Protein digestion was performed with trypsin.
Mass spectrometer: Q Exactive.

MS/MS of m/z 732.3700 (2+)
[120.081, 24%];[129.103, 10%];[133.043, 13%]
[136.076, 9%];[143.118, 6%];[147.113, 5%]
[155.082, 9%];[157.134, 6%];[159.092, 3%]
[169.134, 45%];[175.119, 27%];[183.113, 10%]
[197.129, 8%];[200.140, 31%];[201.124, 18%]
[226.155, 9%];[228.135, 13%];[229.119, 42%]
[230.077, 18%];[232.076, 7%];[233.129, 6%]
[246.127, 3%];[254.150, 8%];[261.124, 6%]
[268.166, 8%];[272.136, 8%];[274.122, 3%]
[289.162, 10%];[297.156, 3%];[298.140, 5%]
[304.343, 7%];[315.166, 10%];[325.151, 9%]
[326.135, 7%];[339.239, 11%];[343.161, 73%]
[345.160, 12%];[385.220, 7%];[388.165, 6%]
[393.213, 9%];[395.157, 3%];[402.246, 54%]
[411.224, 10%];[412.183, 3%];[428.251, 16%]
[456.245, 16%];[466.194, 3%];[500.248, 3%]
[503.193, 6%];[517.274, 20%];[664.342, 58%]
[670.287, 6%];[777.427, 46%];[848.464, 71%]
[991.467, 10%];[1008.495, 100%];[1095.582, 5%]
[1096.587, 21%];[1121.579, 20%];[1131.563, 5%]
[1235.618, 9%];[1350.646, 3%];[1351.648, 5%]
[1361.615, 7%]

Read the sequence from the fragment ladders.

The neutral mass of the precursor (m/z 732.3700, 2+) is 1462.725 Da.

y series, read from the C-terminus, starting from water plus a proton (19.018):
y1 175.119: +156.101 = R
y2 289.162: +114.043 = N
y3 402.246: +113.084 = L/I
y4 517.274: +115.028 = D
y5 664.342: +147.068 = F
y6 777.427: +113.085 = L/I
y7 848.464: +71.037 = A
y8 1008.495: +160.031 = C(+57.02)
y9 1121.579: +113.084 = L/I
y10 1235.618: +114.039 = N
y11 1350.646: +115.028 = D
The gap from the last y ion to the whole peptide (MH+) is 113.09, which corresponds to L/I

Stepping through the b ions from the N-terminus, beginning from a proton (1.007):
b2 229.119: +228.112 = a gap, perhaps D + L/I, or E + V, or M + P
b3 343.161: +114.042 = N
b4 456.245: +113.084 = L/I

Result: LDNLC(+57.02)AIFDINR, 1462.724 Da (calculated). Caveat: nothing in these steps tells L from I.

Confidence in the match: high, 99%
Annotated peaks: {"F immonium": 120.081, "C(cam) immonium": 133.043, "y_1": 175.119, "int. NL-CO": 200.140, "a_2": 201.124, "int. NL": 228.135, "b_2": 229.119, "int. DN": 230.077, "int. C(+57.02)A": 232.076, "int. LC(+57.02)-CO": 246.127, "y_2-NH3": 272.136, "int. LC(+57.02)": 274.122, "y_2": 289.162, "a_3": 315.166, "b_3-H2O": 325.151, "b_3-NH3": 326.135, "b_3": 343.161, "int. LC(+57.02)A": 345.160, "y_3-NH3": 385.220, "int. NLC(+57.02)": 388.165, "y_3": 402.246, "a_4": 428.251, "b_4": 456.245, "y_4-NH3": 500.248, "int. DNLC(+57.02)": 503.193, "y_4": 517.274, "y_5": 664.342, "b_6-NH3": 670.287, "y_6": 777.427, "y_7": 848.464, "y_8-NH3": 991.467, "y_8": 1008.495, "y_9": 1121.579, "y_10": 1235.618, "y_11": 1350.646, "y_11 isotope": 1351.648}